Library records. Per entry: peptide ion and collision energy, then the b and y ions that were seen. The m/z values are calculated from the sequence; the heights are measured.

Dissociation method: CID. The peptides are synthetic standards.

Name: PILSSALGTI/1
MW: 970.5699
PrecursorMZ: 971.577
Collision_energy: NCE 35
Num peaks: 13
324.228 15 b3
403.255 4 y4
411.260 15 b4
474.292 4 y5
498.292 10 b5
561.324 6 y6
569.329 65 b6
648.356 19 y7
682.413 100 b7
739.435 42 b8
761.440 17 y8
840.483 63 b9
874.524 4 y9

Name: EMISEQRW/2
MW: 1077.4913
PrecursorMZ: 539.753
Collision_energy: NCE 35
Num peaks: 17
205.097 30 y1
261.090 18 b2
353.169 8 y5++
361.198 38 y2
374.174 8 b3
409.711 28 y6++
437.708 12 b7++
461.206 4 b4
475.232 8 y7++
489.257 62 y3
590.249 6 b5
618.299 30 y4
705.331 100 y5
718.308 4 b6
818.416 26 y6
874.409 26 b7
949.456 2 y7

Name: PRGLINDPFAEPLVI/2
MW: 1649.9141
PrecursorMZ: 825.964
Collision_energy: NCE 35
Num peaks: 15
424.267 1 b4
441.307 13 y4
537.351 4 b5
570.350 2 y5
605.814 7 b11++
651.394 4 b6
654.341 10 b12++
710.883 49 b13++
760.417 100 b14++
766.421 40 b7
885.508 20 y8
1010.542 6 b9
1081.579 12 b10
1210.621 48 b11
1420.758 3 b13

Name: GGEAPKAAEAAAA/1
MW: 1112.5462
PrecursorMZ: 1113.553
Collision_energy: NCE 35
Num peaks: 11
540.278 5 b6
611.315 12 b7
682.352 22 b8
702.378 2 y8
799.431 31 y9
811.394 25 b9
870.468 13 y10
882.432 28 b10
953.469 57 b11
999.511 1 y11
1024.506 100 b12

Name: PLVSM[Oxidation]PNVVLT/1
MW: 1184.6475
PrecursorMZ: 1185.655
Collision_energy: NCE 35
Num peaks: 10
544.280 8 b5
545.329 6 y5
642.382 13 y6
755.376 4 b7
789.417 3 y7
854.444 30 b8
876.450 5 y8
953.512 49 b9
975.518 2 y9
1066.597 100 b10

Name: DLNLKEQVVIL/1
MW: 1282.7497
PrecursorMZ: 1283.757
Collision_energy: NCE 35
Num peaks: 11
456.245 3 b4
584.340 13 b5
713.383 9 b6
828.519 2 y7
841.441 9 b7
940.510 28 b8
941.603 3 y8
1039.578 51 b9
1055.646 1 y9
1152.662 100 b10
1168.730 3 y10

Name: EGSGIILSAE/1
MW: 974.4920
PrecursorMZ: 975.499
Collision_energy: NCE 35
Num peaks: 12
306.130 3 y3
419.214 10 y4
444.209 10 b5
532.298 36 y5
557.293 39 b6
645.382 4 y6
670.377 80 b7
702.403 4 y7
757.409 57 b8
789.435 6 y8
828.446 100 b9
846.457 3 y9

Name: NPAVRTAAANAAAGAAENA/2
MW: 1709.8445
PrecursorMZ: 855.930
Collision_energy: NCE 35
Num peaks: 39
283.140 3 b3
333.140 5 y3
382.208 5 b4
404.178 13 y4
426.738 1 b9++
475.215 5 y5
532.236 25 y6
538.310 13 b5
554.797 1 b12++
590.315 4 b13++
603.273 37 y7
618.826 9 b14++
639.357 13 b6
654.344 26 b15++
665.329 1 y15++
674.310 26 y8
689.863 27 b16++
710.394 44 b7
714.863 5 y16++
745.348 50 y9
750.382 7 y17++
754.384 48 b17++
781.432 52 b8
798.908 21 y18++
811.406 100 b18++
930.428 23 y11
966.512 32 b10
1001.465 23 y12
1037.549 40 b11
1072.502 5 y13
1108.586 69 b12
1173.549 7 y14
1179.623 72 b13
1236.644 14 b14
1307.682 47 b15
1329.651 8 y15
1378.719 20 b16
1428.719 3 y16
1507.761 3 b17

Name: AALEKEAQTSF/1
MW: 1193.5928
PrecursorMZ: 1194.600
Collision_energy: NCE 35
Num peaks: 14
385.208 10 b4
482.225 4 y4
513.303 13 b5
553.262 3 y5
642.346 56 b6
682.304 7 y6
713.383 59 b7
810.399 29 y7
841.441 89 b8
939.442 16 y8
942.489 100 b9
1029.521 83 b10
1052.526 20 y9
1123.563 2 y10

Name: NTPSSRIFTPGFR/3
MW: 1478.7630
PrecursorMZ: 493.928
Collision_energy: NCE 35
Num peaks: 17
175.119 1 y1
216.098 18 b2
238.634 4 y4++
289.158 2 y5++
313.151 1 b3
362.692 2 y6++
378.704 1 b7++
379.209 2 y3
452.238 3 b8++
476.262 19 y4
502.762 3 b9++
577.309 4 y5
584.317 7 y10++
632.844 100 y11++
653.333 1 b12++
683.367 1 y12++
724.378 2 y6